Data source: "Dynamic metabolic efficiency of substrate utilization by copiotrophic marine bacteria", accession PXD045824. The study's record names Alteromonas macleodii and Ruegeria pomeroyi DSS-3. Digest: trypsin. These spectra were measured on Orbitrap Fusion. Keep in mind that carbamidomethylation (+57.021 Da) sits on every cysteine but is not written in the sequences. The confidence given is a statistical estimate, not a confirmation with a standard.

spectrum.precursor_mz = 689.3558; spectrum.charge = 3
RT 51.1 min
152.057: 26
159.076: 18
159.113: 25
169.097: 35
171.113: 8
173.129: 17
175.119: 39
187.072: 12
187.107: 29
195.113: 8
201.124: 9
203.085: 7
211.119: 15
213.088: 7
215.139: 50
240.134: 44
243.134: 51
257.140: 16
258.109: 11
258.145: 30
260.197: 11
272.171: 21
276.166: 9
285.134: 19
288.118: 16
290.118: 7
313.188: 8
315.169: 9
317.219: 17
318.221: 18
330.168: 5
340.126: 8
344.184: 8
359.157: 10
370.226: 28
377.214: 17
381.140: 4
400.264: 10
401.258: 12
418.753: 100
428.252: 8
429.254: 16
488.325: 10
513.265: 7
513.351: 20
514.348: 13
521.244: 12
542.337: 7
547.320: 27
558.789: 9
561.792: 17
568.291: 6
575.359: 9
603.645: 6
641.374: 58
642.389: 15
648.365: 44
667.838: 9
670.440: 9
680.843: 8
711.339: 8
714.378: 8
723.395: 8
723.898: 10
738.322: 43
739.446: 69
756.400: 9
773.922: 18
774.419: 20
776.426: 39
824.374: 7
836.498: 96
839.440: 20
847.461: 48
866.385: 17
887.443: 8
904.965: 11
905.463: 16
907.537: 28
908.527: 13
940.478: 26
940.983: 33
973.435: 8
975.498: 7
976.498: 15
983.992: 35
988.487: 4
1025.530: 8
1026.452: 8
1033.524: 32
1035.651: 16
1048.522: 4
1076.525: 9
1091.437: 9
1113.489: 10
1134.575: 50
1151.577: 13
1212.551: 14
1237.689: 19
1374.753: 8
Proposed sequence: VSAMMTAHSDKAPPELKPR (secure)
Mods: none
Formula: C88H148N26O27S2
Theoretical neutral mass: 2065.0449 Da
Intensity explained: 47%
Backbone bonds with an ion: 16 of 18
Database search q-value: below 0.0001
From protein: Iron-sulfur cluster carrier protein (SPO1803, Q5LSG5)
Residues: 73-91
Species: Ruegeria pomeroyi
Observed mass: 2065.046 Da
Order not fixed by the main ion series: S9-K11
Peak identities:
175.119: y(1)
272.171: y(2)
400.264: y(3)
513.351: y(4)
642.389: y(5)
739.446: y(6)
370.226: y(6)(2+)
836.498: y(7)
418.753: y(7)(2+)
907.537: y(8)
1237.689: y(11)
1374.753: y(12)
723.395: y(13)(2+)
773.922: y(14)(2+)
839.440: y(15)(2+)
904.965: y(16)(2+)
603.645: y(16)(3+)
940.478: y(17)(2+)
983.992: y(18)(2+)
187.107: b(2)
258.145: b(3)
313.188: y(5)-17(2+)
169.097: b(2)-18
240.134: b(3)-18
1212.551: b(12)-18
159.113: a(2)
159.076: int. SA
195.113: int. PP
203.085: int. AM
290.118: int. SAM
315.169: int. DKA
340.126: int. HSD
723.898: y(13)(2+) M+1
774.419: y(14)(2+) M+1
905.463: y(16)(2+) M+1
940.983: y(17)(2+) M+1
Likely co-fragmented peptide: LETGEAQTGLTTR, charge 2, m/z 688.85; its peaks: b(2) 243.134, y(2) 276.166, b(3) 344.184, y(3) 377.214, y(5) 547.320, y(6) 648.365, y(7) 776.426, y(8) 847.461, y(10) 1033.524, y(11) 1134.575